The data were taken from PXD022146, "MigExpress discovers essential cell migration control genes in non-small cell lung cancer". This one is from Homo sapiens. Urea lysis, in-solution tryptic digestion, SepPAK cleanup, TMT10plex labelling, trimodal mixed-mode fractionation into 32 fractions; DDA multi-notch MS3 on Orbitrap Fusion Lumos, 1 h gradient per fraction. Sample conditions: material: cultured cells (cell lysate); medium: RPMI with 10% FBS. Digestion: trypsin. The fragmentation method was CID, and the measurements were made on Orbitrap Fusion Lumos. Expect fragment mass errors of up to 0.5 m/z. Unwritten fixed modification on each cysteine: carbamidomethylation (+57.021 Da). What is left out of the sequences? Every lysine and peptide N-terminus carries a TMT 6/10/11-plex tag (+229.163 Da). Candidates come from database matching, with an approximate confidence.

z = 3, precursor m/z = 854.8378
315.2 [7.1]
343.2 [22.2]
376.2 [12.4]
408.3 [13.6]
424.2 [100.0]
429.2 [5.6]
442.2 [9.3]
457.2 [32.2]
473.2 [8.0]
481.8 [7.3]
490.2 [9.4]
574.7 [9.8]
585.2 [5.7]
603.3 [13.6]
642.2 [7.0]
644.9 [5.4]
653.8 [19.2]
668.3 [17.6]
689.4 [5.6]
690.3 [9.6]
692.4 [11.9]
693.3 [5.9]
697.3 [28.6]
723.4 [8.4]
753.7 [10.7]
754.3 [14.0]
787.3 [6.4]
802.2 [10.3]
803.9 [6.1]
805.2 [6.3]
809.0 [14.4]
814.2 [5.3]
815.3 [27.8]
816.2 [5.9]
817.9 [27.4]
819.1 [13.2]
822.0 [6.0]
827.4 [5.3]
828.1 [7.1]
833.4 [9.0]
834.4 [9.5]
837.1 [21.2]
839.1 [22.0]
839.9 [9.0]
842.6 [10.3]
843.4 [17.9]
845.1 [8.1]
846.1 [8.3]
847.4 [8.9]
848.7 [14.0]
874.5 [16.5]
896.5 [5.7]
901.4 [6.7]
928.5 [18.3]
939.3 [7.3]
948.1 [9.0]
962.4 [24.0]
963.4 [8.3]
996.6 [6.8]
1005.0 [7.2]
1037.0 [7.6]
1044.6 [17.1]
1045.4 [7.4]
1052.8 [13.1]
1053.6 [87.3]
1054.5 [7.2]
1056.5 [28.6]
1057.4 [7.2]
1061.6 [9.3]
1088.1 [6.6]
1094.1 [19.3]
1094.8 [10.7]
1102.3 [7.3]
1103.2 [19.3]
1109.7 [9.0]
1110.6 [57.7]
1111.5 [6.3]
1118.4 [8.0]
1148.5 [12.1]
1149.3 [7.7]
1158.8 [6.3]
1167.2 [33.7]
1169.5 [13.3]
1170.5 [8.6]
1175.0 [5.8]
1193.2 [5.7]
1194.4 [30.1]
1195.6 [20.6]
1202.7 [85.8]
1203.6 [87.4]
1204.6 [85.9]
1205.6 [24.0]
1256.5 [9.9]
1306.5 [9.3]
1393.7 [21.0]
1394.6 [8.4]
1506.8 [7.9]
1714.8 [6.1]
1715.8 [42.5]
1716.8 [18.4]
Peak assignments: {"376.2": "y1", "490.2": "y2", "847.4": "y3", "424.2": "y3 2+", "962.4": "y4", "481.8": "y4 2+", "1061.6": "y5", "1148.5": "y6", "603.3": "y7 2+", "1306.5": "y8", "653.8": "y8 2+", "1393.7": "y9", "697.3": "y9 2+", "1506.8": "y10", "754.3": "y10 2+", "817.9": "y11 2+", "874.5": "y12 2+", "948.1": "y13 2+", "1005.0": "y14 2+", "1053.6": "y15 2+", "1110.6": "y16 2+", "343.2": "b1", "457.2": "b2", "668.3": "b4", "815.3": "b5", "928.5": "b6", "1056.5": "b7", "1169.5": "b8", "585.2": "b8 2+", "1256.5": "b9", "1715.8": "b14", "1037.0": "b15 2+", "1094.1": "b16 2+", "473.2": "y2-NH3", "644.9": "y8-H2O 2+", "809.0": "y11-H2O 2+", "315.2": "a1", "429.2": "a2", "1044.6": "y15-H2O 2+ or y5-NH3", "816.2": "b5 isotope", "963.4": "y4 isotope", "1057.4": "b7 isotope", "1149.3": "y6 isotope", "1170.5": "b8 isotope", "1394.6": "y9 isotope", "1716.8": "b14 isotope"}
Proposed peptide: LNPNFLQLSTGSVDKNK - 99%
Mass error: +5.1 ppm | Intensity explained: 52% | Bonds covered: 16 of 16 | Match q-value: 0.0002 | From protein: CCR4-NOT transcription complex subunit 4 (CNOT4, O95628) | Protein's organism: Homo sapiens | Neutral mass: 2561.492 Da | Order not shown by the fragments: none